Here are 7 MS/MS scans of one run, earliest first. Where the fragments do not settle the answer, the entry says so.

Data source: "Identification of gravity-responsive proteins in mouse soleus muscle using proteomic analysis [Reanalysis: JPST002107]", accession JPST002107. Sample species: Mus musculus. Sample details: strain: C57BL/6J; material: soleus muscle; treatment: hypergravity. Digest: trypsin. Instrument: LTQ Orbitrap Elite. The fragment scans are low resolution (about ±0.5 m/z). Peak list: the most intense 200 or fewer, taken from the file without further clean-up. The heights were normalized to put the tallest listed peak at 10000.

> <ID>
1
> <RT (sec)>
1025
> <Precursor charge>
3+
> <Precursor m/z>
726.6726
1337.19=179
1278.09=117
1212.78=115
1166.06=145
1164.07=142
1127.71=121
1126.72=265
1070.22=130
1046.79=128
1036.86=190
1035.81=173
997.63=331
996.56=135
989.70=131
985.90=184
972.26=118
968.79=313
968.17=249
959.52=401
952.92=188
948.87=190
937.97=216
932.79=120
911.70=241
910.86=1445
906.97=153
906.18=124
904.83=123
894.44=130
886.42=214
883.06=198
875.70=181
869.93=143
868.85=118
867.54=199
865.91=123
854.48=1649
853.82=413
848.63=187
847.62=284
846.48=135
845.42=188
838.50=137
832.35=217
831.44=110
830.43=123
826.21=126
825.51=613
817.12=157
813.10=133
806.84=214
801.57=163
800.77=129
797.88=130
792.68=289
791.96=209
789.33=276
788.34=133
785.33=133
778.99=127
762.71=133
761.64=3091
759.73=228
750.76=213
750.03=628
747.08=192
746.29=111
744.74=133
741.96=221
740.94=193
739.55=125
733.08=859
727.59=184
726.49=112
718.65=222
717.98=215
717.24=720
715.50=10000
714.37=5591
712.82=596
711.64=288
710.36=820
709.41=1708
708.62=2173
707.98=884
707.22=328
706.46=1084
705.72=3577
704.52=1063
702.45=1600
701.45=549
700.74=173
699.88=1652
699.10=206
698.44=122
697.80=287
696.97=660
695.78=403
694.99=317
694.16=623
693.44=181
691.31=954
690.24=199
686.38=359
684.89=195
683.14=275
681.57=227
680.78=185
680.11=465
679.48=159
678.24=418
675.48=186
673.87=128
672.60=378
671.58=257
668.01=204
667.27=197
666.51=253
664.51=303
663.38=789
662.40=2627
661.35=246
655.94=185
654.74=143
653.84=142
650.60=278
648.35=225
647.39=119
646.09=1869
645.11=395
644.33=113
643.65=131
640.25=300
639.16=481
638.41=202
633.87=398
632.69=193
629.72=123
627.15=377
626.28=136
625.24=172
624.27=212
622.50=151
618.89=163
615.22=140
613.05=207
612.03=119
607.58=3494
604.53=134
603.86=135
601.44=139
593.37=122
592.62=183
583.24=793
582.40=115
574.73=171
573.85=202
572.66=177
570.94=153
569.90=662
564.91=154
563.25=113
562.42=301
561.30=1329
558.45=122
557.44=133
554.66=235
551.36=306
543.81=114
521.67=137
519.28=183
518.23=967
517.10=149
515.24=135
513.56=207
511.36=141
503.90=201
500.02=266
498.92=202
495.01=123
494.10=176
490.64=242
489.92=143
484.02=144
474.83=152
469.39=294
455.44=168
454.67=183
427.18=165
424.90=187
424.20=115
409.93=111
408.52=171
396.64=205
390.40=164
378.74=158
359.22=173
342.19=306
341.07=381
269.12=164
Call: QDDLGKGGNEESTK[Carbamidomethyl]TGNAGSR - 0.85
Ion assignments: 714.37 -> b7 | 607.58 -> y18(3+) | 761.64 -> y15(2+) | 662.40 -> y7 | 646.09 -> y19(3+) | 910.86 -> y18(2+) | 561.30 -> y6 | 704.52 -> y13(2+) | 518.23 -> y10(2+) | 733.08 -> y14(2+) | 663.38 -> y7 M+1 | 825.51 -> y16(2+) | 562.42 -> y6 M+1 | 968.17 -> y19(2+)

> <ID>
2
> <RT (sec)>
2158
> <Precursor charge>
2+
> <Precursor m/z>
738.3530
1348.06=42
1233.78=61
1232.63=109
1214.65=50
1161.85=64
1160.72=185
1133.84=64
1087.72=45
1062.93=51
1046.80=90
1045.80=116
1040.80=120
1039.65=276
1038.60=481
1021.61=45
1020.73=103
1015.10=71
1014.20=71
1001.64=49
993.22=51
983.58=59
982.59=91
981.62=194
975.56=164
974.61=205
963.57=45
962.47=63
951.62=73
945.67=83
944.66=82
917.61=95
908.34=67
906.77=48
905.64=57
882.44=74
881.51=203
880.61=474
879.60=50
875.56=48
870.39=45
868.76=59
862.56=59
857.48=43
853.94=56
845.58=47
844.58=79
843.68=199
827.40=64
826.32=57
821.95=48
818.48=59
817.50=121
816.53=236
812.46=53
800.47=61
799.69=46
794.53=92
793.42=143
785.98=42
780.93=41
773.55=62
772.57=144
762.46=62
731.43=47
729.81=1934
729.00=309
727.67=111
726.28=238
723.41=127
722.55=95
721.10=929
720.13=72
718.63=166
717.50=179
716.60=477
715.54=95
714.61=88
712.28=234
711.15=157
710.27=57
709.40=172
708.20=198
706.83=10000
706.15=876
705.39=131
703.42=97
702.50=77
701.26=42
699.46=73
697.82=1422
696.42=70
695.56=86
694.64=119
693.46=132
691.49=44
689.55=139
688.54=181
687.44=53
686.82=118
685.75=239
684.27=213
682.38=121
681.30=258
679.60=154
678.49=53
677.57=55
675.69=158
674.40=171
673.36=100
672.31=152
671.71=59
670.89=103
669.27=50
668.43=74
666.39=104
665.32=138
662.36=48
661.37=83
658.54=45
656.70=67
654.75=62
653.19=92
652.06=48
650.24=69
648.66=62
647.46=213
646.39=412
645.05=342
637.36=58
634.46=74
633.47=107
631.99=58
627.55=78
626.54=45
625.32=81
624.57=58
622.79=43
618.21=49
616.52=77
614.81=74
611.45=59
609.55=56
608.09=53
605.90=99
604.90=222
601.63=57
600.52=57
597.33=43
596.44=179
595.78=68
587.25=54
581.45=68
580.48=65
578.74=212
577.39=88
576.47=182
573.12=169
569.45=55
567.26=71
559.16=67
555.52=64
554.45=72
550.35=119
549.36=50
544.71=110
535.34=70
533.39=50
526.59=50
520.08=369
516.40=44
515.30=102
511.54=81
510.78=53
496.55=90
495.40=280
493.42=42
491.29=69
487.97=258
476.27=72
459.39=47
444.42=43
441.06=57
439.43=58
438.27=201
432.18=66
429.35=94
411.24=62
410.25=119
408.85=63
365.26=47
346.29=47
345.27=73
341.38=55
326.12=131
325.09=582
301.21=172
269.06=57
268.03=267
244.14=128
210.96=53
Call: LN[Ammonia-loss]GGLGTSM[Oxidation]GC[Carbamidomethyl]KGPK - 0.75
Ion assignments: 325.09 -> b4 | 1038.60 -> y10 | 880.61 -> y8 | 646.39 -> y6 | 520.08 -> y10(2+) | 495.40 -> b6 | 1039.65 -> y10 M+1 | 268.03 -> b3 | 604.90 -> y12(2+) | 647.46 -> y6 M+1 | 881.51 -> y8 M+1 | 438.27 -> b5 | 496.55 -> b6 M+1 | 439.43 -> b5 M+1

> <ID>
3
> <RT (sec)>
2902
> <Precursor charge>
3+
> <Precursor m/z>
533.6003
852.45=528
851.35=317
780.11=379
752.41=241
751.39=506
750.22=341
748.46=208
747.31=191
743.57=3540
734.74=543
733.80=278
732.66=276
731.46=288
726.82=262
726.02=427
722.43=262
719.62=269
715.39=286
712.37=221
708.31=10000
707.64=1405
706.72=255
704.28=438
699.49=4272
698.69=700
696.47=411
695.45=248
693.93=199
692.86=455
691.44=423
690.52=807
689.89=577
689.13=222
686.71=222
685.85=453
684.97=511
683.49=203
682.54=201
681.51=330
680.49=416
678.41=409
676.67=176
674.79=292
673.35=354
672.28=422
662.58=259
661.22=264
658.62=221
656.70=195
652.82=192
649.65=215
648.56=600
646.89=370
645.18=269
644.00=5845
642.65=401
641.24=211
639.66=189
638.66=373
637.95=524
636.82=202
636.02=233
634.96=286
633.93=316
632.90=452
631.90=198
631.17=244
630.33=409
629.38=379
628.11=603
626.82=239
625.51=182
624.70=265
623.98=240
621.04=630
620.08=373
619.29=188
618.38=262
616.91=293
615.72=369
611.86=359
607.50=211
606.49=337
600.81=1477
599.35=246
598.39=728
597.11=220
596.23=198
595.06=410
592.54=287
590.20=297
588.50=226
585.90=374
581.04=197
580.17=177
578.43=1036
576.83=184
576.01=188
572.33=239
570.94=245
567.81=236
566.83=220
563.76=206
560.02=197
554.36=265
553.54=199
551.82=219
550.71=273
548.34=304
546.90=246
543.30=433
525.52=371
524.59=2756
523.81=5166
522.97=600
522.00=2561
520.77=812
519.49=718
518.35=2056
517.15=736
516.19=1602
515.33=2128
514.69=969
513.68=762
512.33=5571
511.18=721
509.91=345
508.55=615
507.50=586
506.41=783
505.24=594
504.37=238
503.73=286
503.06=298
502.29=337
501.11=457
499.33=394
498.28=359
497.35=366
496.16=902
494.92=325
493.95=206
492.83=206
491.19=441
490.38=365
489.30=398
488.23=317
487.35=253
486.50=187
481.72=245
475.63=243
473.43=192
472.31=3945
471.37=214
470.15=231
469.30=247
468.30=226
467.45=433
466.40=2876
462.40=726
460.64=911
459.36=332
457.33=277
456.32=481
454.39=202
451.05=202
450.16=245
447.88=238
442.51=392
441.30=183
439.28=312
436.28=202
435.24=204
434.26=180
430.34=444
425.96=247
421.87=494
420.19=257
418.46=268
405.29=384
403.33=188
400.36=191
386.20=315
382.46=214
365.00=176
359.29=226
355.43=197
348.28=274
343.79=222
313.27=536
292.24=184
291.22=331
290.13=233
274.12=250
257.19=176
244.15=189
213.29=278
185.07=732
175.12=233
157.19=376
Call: LAQSNGWGVM[Carbamidomethyl]VSHR - 0.40; alternatively LAQSNGWGVMVSH[Carbamidomethyl]R - 0.15
Ion assignments (top candidate): 708.31 -> y12(2+) | 644.00 -> y11(2+) | 472.31 -> y12(3+) | 743.57 -> y13(2+) | 466.40 -> y12-18(3+) | 514.69 -> y8(2+) | 496.16 -> b5-18 or y13(3+)

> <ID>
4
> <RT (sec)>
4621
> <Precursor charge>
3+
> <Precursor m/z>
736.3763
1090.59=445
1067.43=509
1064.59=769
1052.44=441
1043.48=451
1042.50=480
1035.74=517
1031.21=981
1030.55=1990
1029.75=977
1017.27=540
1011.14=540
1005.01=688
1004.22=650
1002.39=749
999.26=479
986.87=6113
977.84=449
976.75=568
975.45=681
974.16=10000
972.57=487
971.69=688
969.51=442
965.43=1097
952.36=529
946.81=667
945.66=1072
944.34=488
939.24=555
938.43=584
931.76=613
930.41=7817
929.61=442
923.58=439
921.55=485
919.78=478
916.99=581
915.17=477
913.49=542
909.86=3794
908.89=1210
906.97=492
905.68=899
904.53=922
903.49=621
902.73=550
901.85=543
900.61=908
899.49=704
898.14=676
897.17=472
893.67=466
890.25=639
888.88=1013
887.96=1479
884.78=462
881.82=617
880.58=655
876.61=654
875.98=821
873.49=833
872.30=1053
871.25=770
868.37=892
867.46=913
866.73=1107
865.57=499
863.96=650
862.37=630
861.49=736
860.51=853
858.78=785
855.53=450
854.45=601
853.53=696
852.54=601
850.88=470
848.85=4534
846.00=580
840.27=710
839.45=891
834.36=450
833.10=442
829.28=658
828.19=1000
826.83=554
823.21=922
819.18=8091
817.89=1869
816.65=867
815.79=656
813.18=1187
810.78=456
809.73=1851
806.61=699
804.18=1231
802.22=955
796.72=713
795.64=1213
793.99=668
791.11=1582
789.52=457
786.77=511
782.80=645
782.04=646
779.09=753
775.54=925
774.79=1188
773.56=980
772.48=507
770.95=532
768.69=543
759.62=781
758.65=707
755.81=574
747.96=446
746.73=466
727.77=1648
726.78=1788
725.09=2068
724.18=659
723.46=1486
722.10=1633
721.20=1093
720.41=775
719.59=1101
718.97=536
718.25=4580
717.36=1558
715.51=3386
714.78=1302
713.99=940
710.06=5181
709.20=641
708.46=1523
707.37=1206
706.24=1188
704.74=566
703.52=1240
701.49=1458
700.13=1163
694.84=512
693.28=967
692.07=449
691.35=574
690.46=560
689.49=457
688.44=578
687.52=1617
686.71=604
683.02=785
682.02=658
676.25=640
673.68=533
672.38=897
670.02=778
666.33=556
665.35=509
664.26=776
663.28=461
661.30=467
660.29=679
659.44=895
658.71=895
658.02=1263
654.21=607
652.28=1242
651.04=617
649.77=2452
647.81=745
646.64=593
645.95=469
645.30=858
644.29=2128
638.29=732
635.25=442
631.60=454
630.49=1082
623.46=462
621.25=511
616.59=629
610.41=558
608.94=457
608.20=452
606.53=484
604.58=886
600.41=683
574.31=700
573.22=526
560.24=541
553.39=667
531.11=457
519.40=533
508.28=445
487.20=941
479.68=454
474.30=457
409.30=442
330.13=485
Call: FLGDEETVRK[Carbamidomethyl]AMEAVAAQGK - 0.65
Ion assignments: 974.16 -> y18(2+) | 718.25 -> b12(2+) | 644.29 -> y7 | 1030.55 -> y19(2+) or b9-17 | 817.89 -> b14(2+) | 708.46 -> y13(2+) | 887.96 -> y16(2+) | 652.28 -> b11(2+) | 945.66 -> y17(2+) | 773.56 -> y8 or b13-18(2+) | 904.53 -> y9 | 867.46 -> b15(2+) | 645.30 -> y7 M+1 | 975.45 -> y10 | 691.35 -> b6 | 474.30 -> y5

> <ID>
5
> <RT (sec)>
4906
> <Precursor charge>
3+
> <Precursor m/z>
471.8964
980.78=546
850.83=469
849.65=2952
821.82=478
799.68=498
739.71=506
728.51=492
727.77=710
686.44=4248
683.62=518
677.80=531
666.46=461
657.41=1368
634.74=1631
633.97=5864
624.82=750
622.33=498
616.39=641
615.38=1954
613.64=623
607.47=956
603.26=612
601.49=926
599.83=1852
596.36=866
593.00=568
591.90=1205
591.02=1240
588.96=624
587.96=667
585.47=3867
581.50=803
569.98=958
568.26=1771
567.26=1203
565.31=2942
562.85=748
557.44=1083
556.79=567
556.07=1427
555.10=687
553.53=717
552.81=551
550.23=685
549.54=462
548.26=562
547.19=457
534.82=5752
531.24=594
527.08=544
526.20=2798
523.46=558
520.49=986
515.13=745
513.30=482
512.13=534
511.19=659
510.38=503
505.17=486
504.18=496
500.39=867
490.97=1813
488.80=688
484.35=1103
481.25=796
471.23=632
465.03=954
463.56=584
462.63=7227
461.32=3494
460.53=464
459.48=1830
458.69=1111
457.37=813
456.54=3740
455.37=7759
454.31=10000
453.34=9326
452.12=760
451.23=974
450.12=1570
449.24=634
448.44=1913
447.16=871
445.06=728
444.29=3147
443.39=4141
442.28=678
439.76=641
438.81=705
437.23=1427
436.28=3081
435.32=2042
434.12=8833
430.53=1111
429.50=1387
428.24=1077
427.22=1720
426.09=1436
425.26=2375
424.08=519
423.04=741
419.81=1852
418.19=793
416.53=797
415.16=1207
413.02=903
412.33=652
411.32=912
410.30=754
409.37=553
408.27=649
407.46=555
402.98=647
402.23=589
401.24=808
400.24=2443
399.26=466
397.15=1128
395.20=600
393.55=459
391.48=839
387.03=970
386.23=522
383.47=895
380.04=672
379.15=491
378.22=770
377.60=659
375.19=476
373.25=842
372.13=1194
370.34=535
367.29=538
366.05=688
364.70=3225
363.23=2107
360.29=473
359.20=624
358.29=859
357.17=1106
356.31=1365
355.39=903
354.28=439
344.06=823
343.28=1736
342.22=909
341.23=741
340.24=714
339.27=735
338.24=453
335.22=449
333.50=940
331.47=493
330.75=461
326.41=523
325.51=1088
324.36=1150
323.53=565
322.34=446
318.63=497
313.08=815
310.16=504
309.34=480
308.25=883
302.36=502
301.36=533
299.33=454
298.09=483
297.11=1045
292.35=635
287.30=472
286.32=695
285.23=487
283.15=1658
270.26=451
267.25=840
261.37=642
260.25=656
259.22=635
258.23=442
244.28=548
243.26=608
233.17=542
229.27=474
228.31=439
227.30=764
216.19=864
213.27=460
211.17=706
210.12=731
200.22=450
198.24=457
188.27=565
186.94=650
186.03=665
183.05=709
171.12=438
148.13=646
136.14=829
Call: VVDLM[Carbamidomethyl]AYMASKE - 0.55; alternatively [Carbamidomethyl]-VVDLMAYMASKE - 0.15
Ion assignments (top candidate): 434.12 -> y4 | 633.97 -> b11(2+) | 686.44 -> b6 | 364.70 -> y6(2+) | 565.31 -> y5 | 526.20 -> b9(2+) | 400.24 -> y7(2+) | 425.26 -> b7(2+) | 363.23 -> y3 | 435.32 -> y4 M+1 | 615.38 -> b5 | 490.97 -> b8(2+) | 427.22 -> b4 | 569.98 -> b10(2+) | 136.14 -> imm(Y) | 148.13 -> y1 | 616.39 -> b5 M+1

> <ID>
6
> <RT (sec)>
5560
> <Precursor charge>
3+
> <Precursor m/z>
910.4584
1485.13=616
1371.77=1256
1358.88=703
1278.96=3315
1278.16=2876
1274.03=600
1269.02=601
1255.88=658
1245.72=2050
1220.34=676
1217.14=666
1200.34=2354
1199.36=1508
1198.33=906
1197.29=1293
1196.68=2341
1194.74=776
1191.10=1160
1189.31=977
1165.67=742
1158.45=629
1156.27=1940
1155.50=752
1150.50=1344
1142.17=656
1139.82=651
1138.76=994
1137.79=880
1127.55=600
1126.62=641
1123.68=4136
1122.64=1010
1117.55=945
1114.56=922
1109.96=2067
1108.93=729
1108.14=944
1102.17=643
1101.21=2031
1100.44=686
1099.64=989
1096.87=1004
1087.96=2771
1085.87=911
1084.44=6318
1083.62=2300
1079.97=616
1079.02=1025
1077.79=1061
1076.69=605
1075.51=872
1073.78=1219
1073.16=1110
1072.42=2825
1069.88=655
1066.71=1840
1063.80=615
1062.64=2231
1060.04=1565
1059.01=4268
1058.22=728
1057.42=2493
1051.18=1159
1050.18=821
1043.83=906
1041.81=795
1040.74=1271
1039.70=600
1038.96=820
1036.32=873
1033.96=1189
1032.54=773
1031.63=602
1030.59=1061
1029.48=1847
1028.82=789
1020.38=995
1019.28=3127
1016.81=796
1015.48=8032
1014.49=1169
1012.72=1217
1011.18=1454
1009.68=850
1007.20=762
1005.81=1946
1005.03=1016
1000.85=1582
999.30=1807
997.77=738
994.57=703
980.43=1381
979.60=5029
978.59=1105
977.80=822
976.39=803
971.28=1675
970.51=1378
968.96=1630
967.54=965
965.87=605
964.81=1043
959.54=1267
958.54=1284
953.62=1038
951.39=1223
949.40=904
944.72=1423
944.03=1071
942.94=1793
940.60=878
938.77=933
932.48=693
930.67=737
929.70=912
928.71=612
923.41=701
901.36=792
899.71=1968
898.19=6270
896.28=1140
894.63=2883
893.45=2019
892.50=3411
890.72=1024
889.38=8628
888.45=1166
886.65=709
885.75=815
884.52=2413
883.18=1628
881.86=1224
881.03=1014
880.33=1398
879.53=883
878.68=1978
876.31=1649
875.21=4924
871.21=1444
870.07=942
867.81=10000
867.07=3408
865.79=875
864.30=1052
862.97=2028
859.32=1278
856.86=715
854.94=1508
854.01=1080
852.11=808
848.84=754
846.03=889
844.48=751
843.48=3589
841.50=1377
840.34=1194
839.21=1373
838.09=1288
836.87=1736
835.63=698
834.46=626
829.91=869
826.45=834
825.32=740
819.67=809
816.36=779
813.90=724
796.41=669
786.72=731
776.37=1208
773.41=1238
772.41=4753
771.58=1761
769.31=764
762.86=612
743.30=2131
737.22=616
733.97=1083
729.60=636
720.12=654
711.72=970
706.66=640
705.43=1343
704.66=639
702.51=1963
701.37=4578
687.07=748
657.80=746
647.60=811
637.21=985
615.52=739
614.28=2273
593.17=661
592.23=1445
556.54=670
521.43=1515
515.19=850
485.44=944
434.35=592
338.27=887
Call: TAIQAAGYPDK[Carbamidomethyl]VVIGMDVAASEFYR - 0.60; alternatively TAIQAAGYPD[Carbamidomethyl]KVVIGMDVAASEFYR - 0.05
Ion assignments (top candidate): 1015.48 -> b20(2+) | 979.60 -> b19(2+) | 772.41 -> y6 | 701.37 -> y5 | 1059.01 -> y18(2+) or b21(2+) | 843.48 -> y7 | 894.63 -> b17(2+) | 1278.16 -> b24(2+) | 1057.42 -> y9 | 1196.68 -> b23(2+) | 614.28 -> y4 | 1245.72 -> y11 | 702.51 -> y5 M+1 | 771.58 -> b15(2+) | 970.51 -> b10-18 or b19-18(2+) | 1371.77 -> b13 | 773.41 -> y6 M+1 | 776.37 -> b8 | 485.44 -> b5 or y3 | 338.27 -> y2 | 977.80 -> y17(2+) | 844.48 -> y7 M+1 | 1058.22 -> y9 M+1 | 556.54 -> b6 | 729.60 -> y13(2+)

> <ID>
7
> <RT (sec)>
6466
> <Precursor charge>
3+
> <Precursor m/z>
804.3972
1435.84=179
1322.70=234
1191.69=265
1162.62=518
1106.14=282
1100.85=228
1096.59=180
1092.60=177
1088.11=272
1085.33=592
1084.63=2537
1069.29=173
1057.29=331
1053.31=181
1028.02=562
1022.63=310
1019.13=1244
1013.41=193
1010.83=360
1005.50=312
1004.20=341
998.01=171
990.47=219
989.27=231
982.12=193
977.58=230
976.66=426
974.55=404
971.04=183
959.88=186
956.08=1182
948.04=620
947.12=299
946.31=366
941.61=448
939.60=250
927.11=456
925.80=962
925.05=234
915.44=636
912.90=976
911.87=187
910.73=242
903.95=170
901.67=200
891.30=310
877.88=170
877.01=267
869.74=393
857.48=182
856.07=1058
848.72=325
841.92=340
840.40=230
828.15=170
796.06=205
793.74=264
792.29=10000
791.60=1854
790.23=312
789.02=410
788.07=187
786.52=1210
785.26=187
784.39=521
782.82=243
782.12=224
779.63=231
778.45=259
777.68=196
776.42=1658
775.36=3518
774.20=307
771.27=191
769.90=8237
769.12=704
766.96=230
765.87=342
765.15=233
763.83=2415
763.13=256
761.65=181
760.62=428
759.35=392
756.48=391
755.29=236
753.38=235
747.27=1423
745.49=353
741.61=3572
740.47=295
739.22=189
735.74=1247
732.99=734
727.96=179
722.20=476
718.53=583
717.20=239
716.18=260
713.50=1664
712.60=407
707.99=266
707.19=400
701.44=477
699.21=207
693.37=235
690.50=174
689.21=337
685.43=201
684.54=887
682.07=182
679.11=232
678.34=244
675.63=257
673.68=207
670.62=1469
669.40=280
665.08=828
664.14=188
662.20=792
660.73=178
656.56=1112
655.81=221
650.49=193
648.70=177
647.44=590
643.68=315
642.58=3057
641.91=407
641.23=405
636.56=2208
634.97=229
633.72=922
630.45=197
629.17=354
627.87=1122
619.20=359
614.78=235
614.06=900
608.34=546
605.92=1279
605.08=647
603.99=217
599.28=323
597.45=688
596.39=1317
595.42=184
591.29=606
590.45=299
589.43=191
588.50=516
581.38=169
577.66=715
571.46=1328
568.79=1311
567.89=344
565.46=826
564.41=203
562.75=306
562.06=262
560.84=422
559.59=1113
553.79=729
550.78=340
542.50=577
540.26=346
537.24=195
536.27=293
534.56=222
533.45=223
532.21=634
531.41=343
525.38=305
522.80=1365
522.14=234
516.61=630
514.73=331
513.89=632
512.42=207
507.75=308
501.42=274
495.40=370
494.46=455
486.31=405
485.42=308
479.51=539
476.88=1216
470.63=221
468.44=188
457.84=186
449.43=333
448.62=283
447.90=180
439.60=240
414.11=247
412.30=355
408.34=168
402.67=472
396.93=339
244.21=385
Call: VAM[Oxidation]QDATAQMAM[Carbamidomethyl]LQFISSGLPK - 0.30
Ion assignments: 1084.63 -> b20(2+) | 1019.13 -> b19-18(2+) | 956.08 -> b17(2+) | 856.07 -> b15(2+) | 912.90 -> b16(2+) | 925.80 -> y17(2+) | 684.54 -> y7-17 | 701.44 -> y7 | 244.21 -> y2 | 1322.70 -> b12 | 685.43 -> y7-17 M+1